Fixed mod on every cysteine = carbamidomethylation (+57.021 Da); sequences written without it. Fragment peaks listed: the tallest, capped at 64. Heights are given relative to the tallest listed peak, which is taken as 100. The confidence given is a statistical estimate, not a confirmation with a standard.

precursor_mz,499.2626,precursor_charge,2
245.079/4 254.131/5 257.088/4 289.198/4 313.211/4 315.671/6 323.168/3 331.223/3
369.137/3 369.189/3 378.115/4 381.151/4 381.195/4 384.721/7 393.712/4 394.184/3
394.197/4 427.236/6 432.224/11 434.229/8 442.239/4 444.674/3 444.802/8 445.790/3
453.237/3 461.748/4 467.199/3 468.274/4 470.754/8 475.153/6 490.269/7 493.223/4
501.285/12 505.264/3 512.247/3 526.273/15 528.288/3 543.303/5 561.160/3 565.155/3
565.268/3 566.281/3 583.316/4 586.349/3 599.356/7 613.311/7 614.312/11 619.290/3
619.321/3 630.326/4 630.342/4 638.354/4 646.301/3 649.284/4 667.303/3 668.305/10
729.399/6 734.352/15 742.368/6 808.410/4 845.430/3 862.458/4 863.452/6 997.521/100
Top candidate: GGPGVSPDRR, probability 99%
Calculated mass: 996.5101 Da
Protein: Uncharacterized protein (CCNA_00387, A0A0H3C5R7)
Protein positions: 52-61
Organism: Caulobacter vibrioides
Precursor neutral mass: 996.511 Da
Residues the ladder does not order: P7-D8
Peak assignments:
  313.211 y2-H2O+
  315.671 y5++
  331.223 y2+
  393.712 y7++
  442.239 y8++
  461.748 y9-H2O++
  470.754 y9++
  526.273 y4-NH3+
  543.303 y4+
  613.311 y5-NH3+
  630.326 y5+
  649.284 b8-H2O+
  667.303 b8+
  729.399 y6+
  997.521 precursor+

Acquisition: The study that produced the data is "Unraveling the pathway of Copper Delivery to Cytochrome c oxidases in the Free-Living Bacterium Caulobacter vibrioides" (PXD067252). The sample comes from Caulobacter vibrioides NA1000. Recorded for this sample: strain: NA1000; material: whole cells. enzyme=trypsin. Recorded on timsTOF Pro.